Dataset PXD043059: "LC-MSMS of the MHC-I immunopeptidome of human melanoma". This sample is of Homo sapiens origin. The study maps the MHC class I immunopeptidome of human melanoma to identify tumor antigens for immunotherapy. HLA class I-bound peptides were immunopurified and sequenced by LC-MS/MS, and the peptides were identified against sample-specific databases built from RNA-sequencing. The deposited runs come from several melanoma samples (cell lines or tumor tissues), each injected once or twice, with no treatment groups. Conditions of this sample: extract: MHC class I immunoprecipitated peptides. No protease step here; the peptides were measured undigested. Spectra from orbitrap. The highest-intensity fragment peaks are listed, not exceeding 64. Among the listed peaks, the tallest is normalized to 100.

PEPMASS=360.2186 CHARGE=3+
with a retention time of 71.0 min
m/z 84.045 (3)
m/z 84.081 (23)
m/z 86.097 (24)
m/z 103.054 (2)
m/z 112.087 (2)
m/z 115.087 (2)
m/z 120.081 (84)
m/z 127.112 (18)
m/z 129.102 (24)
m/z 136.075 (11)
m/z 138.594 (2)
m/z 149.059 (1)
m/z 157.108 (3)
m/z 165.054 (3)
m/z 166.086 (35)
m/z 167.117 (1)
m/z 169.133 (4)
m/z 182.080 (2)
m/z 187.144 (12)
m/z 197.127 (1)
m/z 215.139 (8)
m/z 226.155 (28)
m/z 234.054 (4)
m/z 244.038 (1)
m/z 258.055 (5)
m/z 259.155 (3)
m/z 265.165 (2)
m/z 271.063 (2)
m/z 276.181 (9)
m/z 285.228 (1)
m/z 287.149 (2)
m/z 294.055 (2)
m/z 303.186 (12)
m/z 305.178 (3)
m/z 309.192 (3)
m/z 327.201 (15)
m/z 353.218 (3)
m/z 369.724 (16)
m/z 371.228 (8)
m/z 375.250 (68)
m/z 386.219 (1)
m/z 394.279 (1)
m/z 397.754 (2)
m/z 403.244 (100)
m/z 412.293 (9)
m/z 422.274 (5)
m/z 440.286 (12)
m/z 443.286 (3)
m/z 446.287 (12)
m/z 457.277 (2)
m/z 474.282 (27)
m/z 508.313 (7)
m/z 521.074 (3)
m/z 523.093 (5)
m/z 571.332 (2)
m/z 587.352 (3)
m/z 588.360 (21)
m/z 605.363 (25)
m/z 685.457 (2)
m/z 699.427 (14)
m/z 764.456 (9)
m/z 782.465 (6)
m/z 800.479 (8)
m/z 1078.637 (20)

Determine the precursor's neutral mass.
1077.634 Da, where the mass equals 3 times (m/z − 1.00728).

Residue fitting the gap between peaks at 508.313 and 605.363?
Gap: 97.050 | Match: proline (P) | Residue mass: 97.053

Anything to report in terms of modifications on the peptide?
No, nothing to report.

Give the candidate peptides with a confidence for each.
RFVAPKTLF (prob. 0.99)

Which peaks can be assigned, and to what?
imm K-NH3 = 84.081 | imm L/I = 86.097 | imm R-NH3 = 112.087 | imm F = 120.081 | y1 = 166.086 | int. TL-CO = 187.144 | int. TL-H2O = 197.127 | int. TL = 215.139 | int. PK = 226.155 | a2 = 276.181 | b2-NH3 = 287.149 | y5(2+) = 303.186 | int. PKT-H2O = 309.192 | int. PKT = 327.201 | a3 = 375.250 | b3-NH3 = 386.219 | b3 = 403.244 | int. PKTL = 440.286 | a4 = 446.287 | b8(2+) = 457.277 | b4 = 474.282 | y4 = 508.313 | b5 = 571.332 | y5-H2O = 587.352 | y5 = 605.363 | b6 = 699.427 | b7-H2O = 782.465 | b7 = 800.479 | p = 1078.637

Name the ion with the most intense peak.
m/z 403.244: b3, the first 3 residues (RFV), charge 1+.